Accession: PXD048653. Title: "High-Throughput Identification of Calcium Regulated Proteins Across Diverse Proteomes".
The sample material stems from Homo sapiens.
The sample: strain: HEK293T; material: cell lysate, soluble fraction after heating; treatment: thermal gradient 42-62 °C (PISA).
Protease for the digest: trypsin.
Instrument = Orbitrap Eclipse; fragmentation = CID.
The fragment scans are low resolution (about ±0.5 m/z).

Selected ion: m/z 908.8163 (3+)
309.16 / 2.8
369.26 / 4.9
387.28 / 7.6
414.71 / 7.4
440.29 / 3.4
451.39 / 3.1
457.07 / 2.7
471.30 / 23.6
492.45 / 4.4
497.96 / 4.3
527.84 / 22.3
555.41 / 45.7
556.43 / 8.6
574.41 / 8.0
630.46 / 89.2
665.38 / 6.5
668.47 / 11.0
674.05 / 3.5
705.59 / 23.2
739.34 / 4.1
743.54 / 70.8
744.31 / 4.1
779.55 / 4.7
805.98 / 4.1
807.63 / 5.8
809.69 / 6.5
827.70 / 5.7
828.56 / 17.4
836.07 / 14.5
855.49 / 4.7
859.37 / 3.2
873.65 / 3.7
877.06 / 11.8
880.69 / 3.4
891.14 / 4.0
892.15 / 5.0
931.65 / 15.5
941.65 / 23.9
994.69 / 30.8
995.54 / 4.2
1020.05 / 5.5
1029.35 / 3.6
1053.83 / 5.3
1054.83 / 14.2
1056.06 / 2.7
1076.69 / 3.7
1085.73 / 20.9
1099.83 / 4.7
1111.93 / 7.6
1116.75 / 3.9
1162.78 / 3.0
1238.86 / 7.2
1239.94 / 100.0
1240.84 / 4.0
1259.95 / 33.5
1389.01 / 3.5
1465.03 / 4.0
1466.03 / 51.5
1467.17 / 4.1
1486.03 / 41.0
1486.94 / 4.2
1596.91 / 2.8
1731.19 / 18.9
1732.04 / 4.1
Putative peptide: [TMTpro]-SIC[Carbamidomethyl]YLLGQPEPPAPGTALPAPDR - almost certain
Calculated mass: 2723.4277 Da
Error: -0.2 ppm
Cleavages seen: 12 of 22
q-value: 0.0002
Protein's organism: Homo sapiens
Measured neutral mass: 2723.427 Da
Fragment assignments: 387.28: y3; 555.41: y5; 668.47: y6; 994.69: y10; 497.96: y10^2+; 1162.78: y12; 1259.95: y13; 630.46: y13^2+; 1389.01: y14; 1486.03: y15; 743.54: y15^2+; 807.63: y16^2+; 836.07: y17^2+; 828.56: b4; 941.65: b5; 1054.83: b6; 1111.93: b7; 1239.94: b8; 1466.03: b10; 1731.19: b13; 1029.35: b17^2+; 1085.73: b18^2+; 880.69: y9-NH3; 556.43: y5 iso1; 995.54: y10 iso1; 1240.84: b8 iso1; 1467.17: b10 iso1; 1486.94: y15 iso1; 1732.04: b13 iso1